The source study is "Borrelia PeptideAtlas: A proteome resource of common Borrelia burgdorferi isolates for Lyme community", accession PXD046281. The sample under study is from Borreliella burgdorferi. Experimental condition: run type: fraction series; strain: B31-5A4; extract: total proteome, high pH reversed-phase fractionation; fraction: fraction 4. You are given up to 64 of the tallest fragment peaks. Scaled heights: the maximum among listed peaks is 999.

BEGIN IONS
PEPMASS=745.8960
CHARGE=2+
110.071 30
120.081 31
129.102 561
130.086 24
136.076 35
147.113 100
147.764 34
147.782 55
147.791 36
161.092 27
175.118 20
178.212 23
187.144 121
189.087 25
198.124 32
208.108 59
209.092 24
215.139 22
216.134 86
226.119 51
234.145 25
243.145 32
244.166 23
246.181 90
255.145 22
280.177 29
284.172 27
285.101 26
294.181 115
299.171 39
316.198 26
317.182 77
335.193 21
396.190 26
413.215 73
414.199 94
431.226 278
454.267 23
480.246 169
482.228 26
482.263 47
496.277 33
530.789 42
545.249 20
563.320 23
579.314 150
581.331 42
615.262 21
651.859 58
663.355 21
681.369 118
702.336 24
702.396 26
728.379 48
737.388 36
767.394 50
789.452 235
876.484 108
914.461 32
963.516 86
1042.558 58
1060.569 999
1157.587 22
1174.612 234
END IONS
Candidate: no reliable match
Observed mass: 1489.777 Da